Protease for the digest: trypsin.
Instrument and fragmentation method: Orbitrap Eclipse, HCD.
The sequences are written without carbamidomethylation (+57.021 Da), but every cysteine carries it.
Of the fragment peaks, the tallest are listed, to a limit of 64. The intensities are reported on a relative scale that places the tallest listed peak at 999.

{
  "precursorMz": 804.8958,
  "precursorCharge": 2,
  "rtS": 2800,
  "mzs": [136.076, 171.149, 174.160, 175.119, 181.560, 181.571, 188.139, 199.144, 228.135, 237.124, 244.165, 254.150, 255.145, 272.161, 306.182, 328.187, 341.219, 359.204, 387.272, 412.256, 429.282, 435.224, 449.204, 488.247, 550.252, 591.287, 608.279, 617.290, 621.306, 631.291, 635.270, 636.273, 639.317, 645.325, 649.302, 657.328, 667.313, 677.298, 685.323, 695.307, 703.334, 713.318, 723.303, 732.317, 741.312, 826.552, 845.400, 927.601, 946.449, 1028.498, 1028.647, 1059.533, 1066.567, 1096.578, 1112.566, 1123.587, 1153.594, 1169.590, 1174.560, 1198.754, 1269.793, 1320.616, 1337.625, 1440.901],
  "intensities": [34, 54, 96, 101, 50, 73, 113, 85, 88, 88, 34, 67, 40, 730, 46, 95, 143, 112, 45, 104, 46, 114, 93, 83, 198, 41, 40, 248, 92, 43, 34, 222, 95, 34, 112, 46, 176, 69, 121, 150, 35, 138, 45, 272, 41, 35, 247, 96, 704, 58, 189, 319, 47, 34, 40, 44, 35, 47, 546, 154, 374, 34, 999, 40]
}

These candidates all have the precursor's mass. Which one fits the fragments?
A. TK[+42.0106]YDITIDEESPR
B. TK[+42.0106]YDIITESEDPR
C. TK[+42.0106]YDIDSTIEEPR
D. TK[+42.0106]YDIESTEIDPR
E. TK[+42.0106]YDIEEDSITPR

Answer: A, TK[+42.0106]YDITIDEESPR. Series b and y, matched ions: 12 for A, 9 for B, 8 for C, 8 for D and 8 for E.

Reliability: almost certain, 99%
Fragment matches: 272.161 b2 | 946.449 y8 | 1174.560 y10 | 1059.533 y9 | 732.317 y6 | 617.290 y5 | 845.400 y7 | 550.252 b4 | 435.224 b3 | 359.204 y3 | 175.119 y1 | 449.204 int(K[+42.0106]YD) | 488.247 y4 | 254.150 b2-H2O | 255.145 y2-NH3 | 136.076 imm. Y | 244.165 a2 | 645.325 b5-H2O